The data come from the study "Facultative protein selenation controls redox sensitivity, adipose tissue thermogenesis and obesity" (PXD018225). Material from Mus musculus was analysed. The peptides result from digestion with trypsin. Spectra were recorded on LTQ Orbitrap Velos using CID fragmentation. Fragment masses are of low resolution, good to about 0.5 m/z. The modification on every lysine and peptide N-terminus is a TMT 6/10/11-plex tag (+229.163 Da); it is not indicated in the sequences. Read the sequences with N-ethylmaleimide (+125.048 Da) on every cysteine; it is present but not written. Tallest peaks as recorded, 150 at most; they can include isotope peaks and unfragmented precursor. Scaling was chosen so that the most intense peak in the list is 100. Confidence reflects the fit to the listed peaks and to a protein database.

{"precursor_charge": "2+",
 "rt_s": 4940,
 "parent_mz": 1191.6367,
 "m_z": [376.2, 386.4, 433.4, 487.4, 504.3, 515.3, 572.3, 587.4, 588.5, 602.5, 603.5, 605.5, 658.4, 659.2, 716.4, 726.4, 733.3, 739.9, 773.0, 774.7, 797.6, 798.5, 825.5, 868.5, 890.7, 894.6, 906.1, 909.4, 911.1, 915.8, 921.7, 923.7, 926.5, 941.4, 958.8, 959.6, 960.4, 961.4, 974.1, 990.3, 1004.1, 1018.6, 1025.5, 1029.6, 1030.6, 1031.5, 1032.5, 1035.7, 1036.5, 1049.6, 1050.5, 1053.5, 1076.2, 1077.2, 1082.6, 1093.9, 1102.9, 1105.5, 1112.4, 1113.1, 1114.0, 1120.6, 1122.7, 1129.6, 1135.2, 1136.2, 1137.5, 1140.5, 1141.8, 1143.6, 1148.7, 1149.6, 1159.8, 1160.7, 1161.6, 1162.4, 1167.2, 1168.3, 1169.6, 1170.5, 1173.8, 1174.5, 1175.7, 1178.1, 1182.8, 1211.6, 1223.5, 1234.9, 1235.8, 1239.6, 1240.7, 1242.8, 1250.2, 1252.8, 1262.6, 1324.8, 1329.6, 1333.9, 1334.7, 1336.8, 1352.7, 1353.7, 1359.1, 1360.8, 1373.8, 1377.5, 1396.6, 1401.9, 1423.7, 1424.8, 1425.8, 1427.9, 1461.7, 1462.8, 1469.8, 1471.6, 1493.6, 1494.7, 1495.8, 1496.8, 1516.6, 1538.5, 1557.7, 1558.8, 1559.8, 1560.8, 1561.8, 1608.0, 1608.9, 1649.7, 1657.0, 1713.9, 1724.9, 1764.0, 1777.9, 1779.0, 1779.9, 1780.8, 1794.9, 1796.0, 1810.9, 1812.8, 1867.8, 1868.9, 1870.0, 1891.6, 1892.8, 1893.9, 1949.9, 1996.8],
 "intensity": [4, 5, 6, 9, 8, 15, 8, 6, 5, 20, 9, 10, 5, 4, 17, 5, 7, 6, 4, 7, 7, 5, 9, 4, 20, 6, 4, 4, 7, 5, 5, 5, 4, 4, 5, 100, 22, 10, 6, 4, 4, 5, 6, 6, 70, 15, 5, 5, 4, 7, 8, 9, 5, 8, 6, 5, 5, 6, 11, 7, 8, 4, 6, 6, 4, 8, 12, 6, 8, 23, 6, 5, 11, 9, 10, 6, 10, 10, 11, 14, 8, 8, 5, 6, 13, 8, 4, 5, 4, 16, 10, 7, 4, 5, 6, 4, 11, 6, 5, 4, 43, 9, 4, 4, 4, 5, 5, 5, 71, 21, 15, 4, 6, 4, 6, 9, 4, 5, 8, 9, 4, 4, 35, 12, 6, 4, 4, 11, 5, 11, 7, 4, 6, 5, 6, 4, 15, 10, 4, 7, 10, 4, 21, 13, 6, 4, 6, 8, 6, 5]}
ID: VGEGPGVCWLAPEQTAGK [99%]
PTMs: only the fixed ones | Calculated mass: 2381.2455 Da | Error: +5.6 ppm | Cleavages seen: 14 of 17 | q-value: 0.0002 | Source protein: Aminopeptidase B (Rnpep, Q8VCT3) | Position in protein: 144-161 | Neutral mass: 2381.259 Da
Fragment annotation: y1 = 376.2, y2 = 433.4, a3 or y3-NH3 = 487.4, y3 = 504.3, b3 = 515.3, b4 = 572.3, y4-H2O = 587.4, y4 = 605.5, y5-NH3 = 716.4, b6 = 726.4, y5 = 733.3, b7 = 825.5, y7 = 959.6, y7 iso1 = 960.4, a8 = 1025.5, y8 = 1030.6, y8 iso1 = 1031.5, b8 = 1053.5, y9 = 1143.6, precursor-H2O^2 = 1182.8, a9 = 1211.6, b9 = 1239.6, b9 iso1 = 1240.7, y10 = 1329.6, b10 = 1352.7, b10 iso1 = 1353.7, b11 = 1423.7, b11 iso1 = 1424.8, y11 = 1557.7, y11 iso1 = 1558.8, b13 = 1649.7, y13 = 1713.9, b14 = 1777.9, b14 iso1 = 1779.0, y14 = 1810.9, y15 = 1867.8, y15 iso1 = 1868.9, b16 = 1949.9